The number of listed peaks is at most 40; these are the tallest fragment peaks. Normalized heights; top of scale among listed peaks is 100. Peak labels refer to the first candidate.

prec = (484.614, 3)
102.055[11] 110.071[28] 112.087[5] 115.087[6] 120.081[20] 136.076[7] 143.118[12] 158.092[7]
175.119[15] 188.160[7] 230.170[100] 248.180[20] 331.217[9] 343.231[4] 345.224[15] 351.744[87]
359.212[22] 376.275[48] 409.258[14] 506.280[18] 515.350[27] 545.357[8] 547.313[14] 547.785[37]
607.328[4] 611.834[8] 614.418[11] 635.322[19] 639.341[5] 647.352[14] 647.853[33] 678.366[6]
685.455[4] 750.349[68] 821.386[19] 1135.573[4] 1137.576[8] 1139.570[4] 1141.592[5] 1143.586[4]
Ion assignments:
m/z 376.28: y_1 +K(+229.16)
m/z 351.74: y_4 2+ +AVR
m/z 409.26: y_5 2+ +D
m/z 547.31: y_7 2+ +FE
m/z 359.21: b_1 +(+229.16)-E
m/z 506.28: b_2 +F
m/z 635.32: b_3 +E
m/z 750.35: b_4 +D
m/z 821.39: b_5 +A
m/z 515.35: y_2-NH3
m/z 614.42: y_3-NH3
m/z 685.46: y_4-NH3
m/z 343.23: y_4-NH3 2+
m/z 331.22: a_1
m/z 607.33: a_3
m/z 102.06: imm(E)
m/z 112.09: imm(R-NH3)
m/z 120.08: imm(F)
m/z 230.17: cleaved tag
Interpretation: (+229.16)-EFEDAVRK(+229.16)
Confidence: 99%
Lower-ranked matches: none in contention
Molecular formula: C59[13C]8H108N14[15N]2O19
Monoisotopic mass: 1450.8186 Da
Cleavages seen: 6 of 7
Source protein: ER degradation-enhancing alpha-mannosidase-like protein 3 (Edem3, Q2HXL6)
Neutral mass: 1450.820 Da
Order not fixed by the main ion series: V6-R7

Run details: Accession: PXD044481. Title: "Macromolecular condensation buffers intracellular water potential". Origin (species): Mus musculus. Experimental condition: material: primary lung fibroblasts; tmt channels: control, hypoosmotic, hyperosmotic, low temperature, high temperature (duplicates) mixed in one run. The sample was digested using trypsin. Fragmentation by HCD; spectra measured on Q Exactive.